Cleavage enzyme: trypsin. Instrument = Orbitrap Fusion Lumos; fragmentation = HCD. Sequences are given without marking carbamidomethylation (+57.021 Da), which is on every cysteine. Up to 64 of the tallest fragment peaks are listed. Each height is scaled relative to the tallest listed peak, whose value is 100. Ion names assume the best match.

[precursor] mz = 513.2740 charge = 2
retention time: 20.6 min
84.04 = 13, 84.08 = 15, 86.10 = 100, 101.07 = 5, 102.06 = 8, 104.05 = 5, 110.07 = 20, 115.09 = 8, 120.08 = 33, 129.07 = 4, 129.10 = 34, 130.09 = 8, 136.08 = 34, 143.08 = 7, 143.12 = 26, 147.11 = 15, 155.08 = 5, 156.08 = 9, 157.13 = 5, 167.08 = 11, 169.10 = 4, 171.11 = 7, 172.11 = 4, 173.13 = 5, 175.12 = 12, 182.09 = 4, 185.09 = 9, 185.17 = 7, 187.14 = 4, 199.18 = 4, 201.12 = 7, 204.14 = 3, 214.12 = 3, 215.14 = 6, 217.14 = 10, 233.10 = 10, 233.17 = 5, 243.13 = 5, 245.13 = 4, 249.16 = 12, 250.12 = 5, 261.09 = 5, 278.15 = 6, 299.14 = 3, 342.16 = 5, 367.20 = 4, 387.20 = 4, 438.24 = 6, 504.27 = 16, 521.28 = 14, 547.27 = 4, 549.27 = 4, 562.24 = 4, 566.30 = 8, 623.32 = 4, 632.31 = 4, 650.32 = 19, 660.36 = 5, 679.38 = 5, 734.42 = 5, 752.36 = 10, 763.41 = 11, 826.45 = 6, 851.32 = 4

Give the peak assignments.
147.11 y1, 367.20 y3, 438.24 y4, 566.30 y5, 679.38 y6, 826.45 y7, 129.10 y1-18, 130.09 y1-17, 549.27 y5-17, 182.09 b2-18, 101.07 a1, 172.11 a2, 504.27 p-18^2+, 84.04 immonium Q-17, 84.08 immonium K-17, 86.10 immonium L/I, 120.08 immonium F, 136.08 immonium Y

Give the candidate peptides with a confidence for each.
QAFIQAGYK
Estimated confidence: very strong

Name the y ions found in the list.
y1, y3, y4, y5, y6 and y7.

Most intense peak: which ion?
The annotation at m/z 86.10 is immonium L/I, which stands for the immonium ion of leucine or isoleucine.

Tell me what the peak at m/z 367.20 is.
m/z 367.20, ion y3, the last 3 residues (GYK), charge 1+.

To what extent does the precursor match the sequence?
That is an error of -0.7 ppm, since the calculated m/z is 513.2744.